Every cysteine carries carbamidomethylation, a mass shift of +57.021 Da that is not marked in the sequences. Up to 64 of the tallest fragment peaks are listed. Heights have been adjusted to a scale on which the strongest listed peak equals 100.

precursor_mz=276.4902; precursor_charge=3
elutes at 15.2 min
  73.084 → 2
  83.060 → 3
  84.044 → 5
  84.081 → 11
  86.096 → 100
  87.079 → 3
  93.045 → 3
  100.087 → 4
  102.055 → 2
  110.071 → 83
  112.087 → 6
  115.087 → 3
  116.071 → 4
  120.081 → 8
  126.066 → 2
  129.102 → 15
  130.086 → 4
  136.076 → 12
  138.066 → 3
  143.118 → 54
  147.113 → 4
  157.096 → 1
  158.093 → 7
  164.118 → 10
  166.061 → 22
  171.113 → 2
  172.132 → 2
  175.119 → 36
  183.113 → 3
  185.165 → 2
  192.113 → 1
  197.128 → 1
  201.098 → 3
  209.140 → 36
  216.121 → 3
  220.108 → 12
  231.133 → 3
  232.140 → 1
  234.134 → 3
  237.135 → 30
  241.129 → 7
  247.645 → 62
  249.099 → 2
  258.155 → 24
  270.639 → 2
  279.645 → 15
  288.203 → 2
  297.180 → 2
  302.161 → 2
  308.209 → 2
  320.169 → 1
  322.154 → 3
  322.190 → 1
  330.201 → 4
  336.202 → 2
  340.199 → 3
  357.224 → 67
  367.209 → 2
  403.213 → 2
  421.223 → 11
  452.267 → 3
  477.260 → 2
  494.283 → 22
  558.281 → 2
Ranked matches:
1. GLVHVM(ox)R (0.99)
Mods: oxidation on M6 | Monoisotopic mass: 826.4483 Da | Explained intensity: 75% | From protein: Rhoptry neck protein RON3 (RON3, S8EX30) | Protein positions: 1013-1019 | Taxon: Toxoplasma gondii | Observed mass: 826.449 Da
Peak assignments:
86.10	imm L/I
110.07	imm H
112.09	imm R-NH3
143.12	a2
158.09	y1-NH3
171.11	b2
175.12	y1
209.14	internal VH-CO
237.14	internal VH
247.65	y4-CH4SO(2+)
258.16	y2-CH4SO
279.65	y4(2+)
322.15	y2
336.20	internal VHV
357.22	y3-CH4SO
403.21	y3-H2O
421.22	y3
494.28	y4-CH4SO
558.28	y4

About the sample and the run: Derived from Toxoplasma gondii ME49. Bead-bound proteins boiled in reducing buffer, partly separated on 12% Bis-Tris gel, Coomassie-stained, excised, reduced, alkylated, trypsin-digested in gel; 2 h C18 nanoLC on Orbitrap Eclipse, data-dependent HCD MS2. The sample: strain: ME49; extract: in-gel tryptic digest. Enzyme used for proteolysis: trypsin. The mass spectrometer used for acquisition was Orbitrap Eclipse.